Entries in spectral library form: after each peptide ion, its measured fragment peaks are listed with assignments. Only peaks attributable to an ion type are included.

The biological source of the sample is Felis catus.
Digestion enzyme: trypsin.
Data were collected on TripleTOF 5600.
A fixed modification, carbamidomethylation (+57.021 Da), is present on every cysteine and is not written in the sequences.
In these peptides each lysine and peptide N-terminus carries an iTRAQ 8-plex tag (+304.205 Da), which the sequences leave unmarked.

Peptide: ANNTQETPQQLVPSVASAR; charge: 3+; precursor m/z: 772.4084
#1 158.093 ... 71 (y1-NH3+)
#2 175.118 ... 163 (y1+)
#3 266.152 ... 82 (internal-VPS-H2O)
#4 284.163 ... 85 (internal-VPS)
#5 354.179 ... 344 (internal-PQQ)
#6 376.243 ... 240 (b1+)
#7 404.230 ... 65 (y4+)
#8 467.265 ... 116 (internal-PQQL)
#9 503.295 ... 56 (y5+)
#10 687.383 ... 999 (y7+)
#11 786.434 ... 236 (y8+)
#12 899.527 ... 234 (y9+)
#13 1010.568 ... 77 (y10-NH3+)
#14 1027.609 ... 112 (y10+)
#15 1046.500 ... 87 (b7-NH3+)
#16 1138.627 ... 81 (y11-NH3+)
#17 1252.709 ... 92 (y12+)
Probability correct: 99%

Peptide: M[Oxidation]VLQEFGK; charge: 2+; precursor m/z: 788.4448
#1 451.314 ... 999 (y1+)
#2 452.253 ... 475 (b1+)
#3 508.341 ... 405 (y2+)
#4 551.314 ... 250 (b2+)
#5 664.405 ... 382 (b3+)
#6 728.464 ... 164 (b4-CH4SO+)
#7 767.429 ... 157 (y4-NH3+)
#8 784.467 ... 187 (y4+)
#9 895.482 ... 312 (y5-NH3+)
#10 912.521 ... 219 (y5+)
#11 921.525 ... 226 (b5+)
#12 1025.612 ... 289 (y6+)
#13 1068.583 ... 195 (b6+)
#14 1124.655 ... 187 (y7+)
Probability correct: 90%

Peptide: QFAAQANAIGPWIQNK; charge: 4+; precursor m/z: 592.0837
#1 127.086 ... 128 (internal-GP-CO)
#2 155.081 ... 193 (internal-GP)
#3 159.092 ... 341 (W immonium)
#4 186.087 ... 172 (internal-AN)
#5 200.101 ... 104 (internal-AQ)
#6 256.145 ... 210 (internal-PW-CO)
#7 257.123 ... 96 (internal-ANA)
#8 284.140 ... 233 (internal-PW)
#9 405.281 ... 64 (a1+)
#10 433.266 ... 999 (b1+)
#11 451.310 ... 455 (y1+)
#12 454.244 ... 56 (internal-IGPW)
#13 552.339 ... 241 (a2+)
#14 565.359 ... 412 (y2+)
#15 580.333 ... 793 (b2+)
#16 623.377 ... 70 (a3+)
#17 651.374 ... 924 (b3+)
#18 676.390 ... 359 (y3-NH3+)
#19 693.431 ... 140 (y3+)
#20 722.411 ... 56 (b4+)
#21 806.505 ... 142 (y4+)
#22 850.478 ... 231 (b5+)
#23 921.506 ... 204 (b6+)
#24 1035.569 ... 99 (b7+)
#25 1106.589 ... 168 (b8+)
#26 1146.658 ... 52 (y7+)
#27 1219.697 ... 47 (b9+)
#28 1276.703 ... 90 (b10+)
Probability correct: 99%